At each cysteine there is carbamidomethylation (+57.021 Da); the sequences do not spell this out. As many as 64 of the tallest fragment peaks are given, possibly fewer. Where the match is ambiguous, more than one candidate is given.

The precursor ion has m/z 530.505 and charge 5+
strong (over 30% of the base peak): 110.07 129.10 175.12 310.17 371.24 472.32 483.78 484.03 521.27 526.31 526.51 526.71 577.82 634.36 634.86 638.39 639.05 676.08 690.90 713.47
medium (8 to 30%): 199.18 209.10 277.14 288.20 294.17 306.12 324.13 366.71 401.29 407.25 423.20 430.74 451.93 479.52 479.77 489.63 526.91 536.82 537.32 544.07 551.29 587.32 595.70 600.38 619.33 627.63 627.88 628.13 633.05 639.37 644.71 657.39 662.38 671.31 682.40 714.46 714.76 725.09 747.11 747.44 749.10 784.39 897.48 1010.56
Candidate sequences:
* HAN[+0.9840]VKIFSEKLLLLLNRGDDPVR [0.99]
Molecular formula: C119H198N34O34 | Theoretical neutral mass: 2647.4810 Da | Intensity explained: 33% | Protein match: NCK-interacting protein with SH3 domain (NCKIPSD, Q9NZQ3) | Protein's organism: Homo sapiens | Neutral mass: 2647.489 Da
Interpreted peaks: 371.24 [y3+], 577.82 [y10++], 634.86 [b11++], 110.07 [H immonium], 634.36 [y11++], 175.12 [y1+], 690.90 [y12++], 521.27 [y9++], 324.13 [b3+], 747.44 [y13++], 662.38 [y17+++], 209.10 [b2+], 423.20 [b4+], 306.12 [b3-H2O+], 551.29 [b5+]

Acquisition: Species sampled: Homo sapiens. Digestion protease: trypsin. Dissociation method: HCD.